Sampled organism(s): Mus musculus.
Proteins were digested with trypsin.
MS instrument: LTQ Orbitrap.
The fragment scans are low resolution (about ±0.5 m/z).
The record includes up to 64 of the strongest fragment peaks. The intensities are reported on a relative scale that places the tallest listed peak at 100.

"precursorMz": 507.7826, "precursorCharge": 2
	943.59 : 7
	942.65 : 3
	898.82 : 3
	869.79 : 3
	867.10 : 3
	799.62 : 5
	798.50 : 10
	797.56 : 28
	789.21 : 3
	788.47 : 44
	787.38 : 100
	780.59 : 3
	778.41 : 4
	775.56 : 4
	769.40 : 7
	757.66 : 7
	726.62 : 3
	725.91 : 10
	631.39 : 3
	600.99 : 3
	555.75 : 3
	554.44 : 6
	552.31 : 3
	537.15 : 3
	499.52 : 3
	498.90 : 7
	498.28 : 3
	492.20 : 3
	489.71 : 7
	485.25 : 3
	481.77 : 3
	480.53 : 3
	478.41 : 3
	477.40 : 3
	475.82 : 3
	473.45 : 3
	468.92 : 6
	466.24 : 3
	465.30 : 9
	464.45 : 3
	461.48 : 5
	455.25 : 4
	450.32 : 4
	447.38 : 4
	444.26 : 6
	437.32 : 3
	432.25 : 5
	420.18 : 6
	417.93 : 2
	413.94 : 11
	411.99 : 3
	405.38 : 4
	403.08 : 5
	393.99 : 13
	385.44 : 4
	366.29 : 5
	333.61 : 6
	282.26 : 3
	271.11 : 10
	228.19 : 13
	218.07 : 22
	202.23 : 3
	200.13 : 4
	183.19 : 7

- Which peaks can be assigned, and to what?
  218.07: y_2
228.19: b_2
461.48: y_4
554.44: b_5
780.59: b_7-NH3
787.38: y_7
788.47: y_7 M+1
797.56: b_7
798.50: b_7 M+1

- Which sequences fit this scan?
  VKPNDKDAK
ID confidence: good